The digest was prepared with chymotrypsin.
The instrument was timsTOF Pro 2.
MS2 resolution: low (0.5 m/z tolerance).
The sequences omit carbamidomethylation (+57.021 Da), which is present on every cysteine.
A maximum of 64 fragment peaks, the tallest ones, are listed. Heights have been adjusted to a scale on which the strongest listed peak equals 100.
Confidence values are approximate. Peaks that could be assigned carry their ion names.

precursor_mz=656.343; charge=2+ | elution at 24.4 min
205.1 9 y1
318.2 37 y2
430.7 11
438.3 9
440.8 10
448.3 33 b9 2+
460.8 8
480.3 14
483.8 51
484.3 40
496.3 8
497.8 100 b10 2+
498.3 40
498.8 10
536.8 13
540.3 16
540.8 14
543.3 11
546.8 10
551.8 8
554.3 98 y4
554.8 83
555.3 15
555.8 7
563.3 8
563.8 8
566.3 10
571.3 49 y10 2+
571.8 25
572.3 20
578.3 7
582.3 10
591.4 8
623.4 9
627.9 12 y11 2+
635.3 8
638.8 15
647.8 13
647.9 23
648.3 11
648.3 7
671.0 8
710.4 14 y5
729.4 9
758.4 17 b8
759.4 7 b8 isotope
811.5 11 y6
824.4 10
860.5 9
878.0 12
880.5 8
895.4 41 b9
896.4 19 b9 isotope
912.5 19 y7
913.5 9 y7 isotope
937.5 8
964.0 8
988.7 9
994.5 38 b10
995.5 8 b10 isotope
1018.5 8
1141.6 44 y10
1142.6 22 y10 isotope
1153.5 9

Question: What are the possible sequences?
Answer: GIGGDTTRHVLW (0.99)

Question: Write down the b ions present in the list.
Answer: b8, b9 and b10.

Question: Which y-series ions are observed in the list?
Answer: y1, y2, y4, y5, y6, y7, y10 and y11.